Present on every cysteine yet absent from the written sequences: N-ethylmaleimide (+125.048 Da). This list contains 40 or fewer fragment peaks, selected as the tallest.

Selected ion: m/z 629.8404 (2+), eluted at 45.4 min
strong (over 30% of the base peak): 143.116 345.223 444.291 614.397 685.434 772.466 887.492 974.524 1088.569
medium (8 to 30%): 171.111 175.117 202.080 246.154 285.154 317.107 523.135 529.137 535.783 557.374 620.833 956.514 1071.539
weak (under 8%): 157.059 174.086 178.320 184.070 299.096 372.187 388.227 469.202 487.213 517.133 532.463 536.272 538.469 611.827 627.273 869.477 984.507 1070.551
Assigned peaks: 143.12 = a2, 171.11 = b2, 174.09 = int NS-CO, 175.12 = y1, 184.07 = int NS-H2O, 202.08 = int NS, 246.15 = y2, 285.15 = b3, 299.10 = int NSD-H2O, 317.11 = int NSD, 345.22 = y3, 372.19 = b4, 444.29 = y4, 469.20 = b5-H2O, 487.21 = b5, 535.78 = y11-H2O++, 536.27 = y11-NH3++, 557.37 = y5, 614.40 = y6, 620.83 = parent-H2O++, 627.27 = b7-H2O, 685.43 = y7, 772.47 = y8, 869.48 = y9-H2O, 887.49 = y9, 956.51 = y10-H2O, 974.52 = y10, 1070.55 = y11-H2O, 1071.54 = y11-NH3, 1088.57 = y11
ID: GLNSDSAGLVVAR
Assignment confidence: very strong
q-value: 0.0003
Measured neutral mass: 1257.666 Da
Order taken from the database: G1-L2

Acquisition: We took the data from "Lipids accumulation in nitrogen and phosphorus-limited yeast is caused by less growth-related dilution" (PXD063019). Species in the dataset: Yarrowia lipolytica and Rhodotorula toruloides. Experimental condition: strain: IFO0880; material: cells; method: label-free data-dependent acquisition, Orbitrap Fusion Lumos. Proteolysis was carried out with trypsin. MS2 fragmentation method: HCD.